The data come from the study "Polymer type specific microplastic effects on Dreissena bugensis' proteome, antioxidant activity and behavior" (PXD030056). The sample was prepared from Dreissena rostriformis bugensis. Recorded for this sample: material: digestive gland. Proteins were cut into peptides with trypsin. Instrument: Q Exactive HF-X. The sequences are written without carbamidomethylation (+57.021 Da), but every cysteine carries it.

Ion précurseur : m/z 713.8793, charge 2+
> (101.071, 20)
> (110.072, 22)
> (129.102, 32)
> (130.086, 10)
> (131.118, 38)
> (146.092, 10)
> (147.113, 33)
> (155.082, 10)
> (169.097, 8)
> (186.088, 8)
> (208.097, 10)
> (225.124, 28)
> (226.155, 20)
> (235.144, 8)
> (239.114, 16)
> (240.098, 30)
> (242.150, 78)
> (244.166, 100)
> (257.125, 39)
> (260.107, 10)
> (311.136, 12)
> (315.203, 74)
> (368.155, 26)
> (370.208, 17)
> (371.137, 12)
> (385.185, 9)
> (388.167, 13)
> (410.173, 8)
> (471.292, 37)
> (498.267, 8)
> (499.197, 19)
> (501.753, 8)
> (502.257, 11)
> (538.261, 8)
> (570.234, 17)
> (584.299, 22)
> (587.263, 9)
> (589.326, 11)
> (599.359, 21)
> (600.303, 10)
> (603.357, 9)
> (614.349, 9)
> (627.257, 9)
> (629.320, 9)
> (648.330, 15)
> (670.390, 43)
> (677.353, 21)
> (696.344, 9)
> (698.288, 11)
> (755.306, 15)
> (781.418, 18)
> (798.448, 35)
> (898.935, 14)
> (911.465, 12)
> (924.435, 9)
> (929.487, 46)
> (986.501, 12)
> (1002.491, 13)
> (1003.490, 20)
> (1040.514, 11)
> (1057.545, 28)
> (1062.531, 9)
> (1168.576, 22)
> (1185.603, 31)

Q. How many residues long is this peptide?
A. The peptide has 13 residues.

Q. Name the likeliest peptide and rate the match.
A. IQQQMQAQGVAPK (confidence 99%)

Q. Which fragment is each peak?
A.
101.071,imm(Q)
129.102,y1-18
130.086,y1-17
147.113,y1
169.097,internal-AP
186.088,internal-QG
225.124,b2-17
226.155,y2-18
242.150,b2
244.166,y2
257.125,internal-QQ
260.107,internal-QM
315.203,y3
370.208,b3
385.185,internal-QQQ
388.167,internal-QQM
471.292,y5
498.267,b4
670.390,y7
781.418,y8-17
798.448,y8
929.487,y9
1040.514,y10-17
1057.545,y10
1168.576,y11-17
1185.603,y11

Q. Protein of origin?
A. Prefoldin subunit 5 (DPMN_080255, A0A9D3YUQ7, Dreissena polymorpha), residues 139 to 151.

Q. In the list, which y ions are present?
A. y1, y2, y3, y5, y7, y8, y9, y10 and y11.

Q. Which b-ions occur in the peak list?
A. b2, b3 and b4.

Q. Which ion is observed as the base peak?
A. Identity of m/z 244.166: y2 - the last 2 residues (PK), charge 1+.